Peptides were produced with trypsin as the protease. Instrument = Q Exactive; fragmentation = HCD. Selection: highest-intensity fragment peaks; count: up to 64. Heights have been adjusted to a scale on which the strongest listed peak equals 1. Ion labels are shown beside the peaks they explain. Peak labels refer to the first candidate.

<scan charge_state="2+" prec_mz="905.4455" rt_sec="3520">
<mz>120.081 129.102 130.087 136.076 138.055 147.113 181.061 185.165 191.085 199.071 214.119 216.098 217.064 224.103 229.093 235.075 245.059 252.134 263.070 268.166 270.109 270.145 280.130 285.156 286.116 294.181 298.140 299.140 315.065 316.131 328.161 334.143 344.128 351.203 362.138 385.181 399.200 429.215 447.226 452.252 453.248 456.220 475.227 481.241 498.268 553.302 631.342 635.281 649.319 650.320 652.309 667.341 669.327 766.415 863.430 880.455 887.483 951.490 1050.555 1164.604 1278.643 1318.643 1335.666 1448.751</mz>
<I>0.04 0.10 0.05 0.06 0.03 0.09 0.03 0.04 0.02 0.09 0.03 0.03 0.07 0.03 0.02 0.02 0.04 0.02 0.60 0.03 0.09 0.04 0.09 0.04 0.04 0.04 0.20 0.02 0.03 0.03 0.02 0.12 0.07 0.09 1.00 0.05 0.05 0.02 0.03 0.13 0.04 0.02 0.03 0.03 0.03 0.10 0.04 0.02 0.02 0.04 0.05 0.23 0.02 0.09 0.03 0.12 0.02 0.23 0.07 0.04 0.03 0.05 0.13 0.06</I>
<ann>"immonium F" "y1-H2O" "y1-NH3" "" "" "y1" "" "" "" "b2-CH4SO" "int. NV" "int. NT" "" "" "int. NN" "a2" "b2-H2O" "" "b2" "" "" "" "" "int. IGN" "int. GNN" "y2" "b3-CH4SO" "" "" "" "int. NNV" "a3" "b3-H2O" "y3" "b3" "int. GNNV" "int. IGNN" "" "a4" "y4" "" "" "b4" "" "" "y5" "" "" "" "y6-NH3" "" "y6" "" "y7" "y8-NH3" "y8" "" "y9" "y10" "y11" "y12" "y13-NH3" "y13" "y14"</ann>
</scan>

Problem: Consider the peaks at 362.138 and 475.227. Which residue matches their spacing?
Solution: gap=113.089; residue=leucine or isoleucine (L/I); residue mass=113.084

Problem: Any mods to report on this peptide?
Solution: Yes, oxidation on M1.

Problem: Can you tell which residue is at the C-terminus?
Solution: K = lysine.

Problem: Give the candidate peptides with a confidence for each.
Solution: M[Oxidation]DVIGNNVANVNTTGFK
Confidence: secure, 99%

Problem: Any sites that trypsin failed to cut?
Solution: No.

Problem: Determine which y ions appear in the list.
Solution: y1, y2, y3, y4, y5, y6, y7, y8, y9, y10, y11, y12, y13 and y14.

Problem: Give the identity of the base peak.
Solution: m/z 362.138: b3, the first 3 residues (MDV), charge 1+.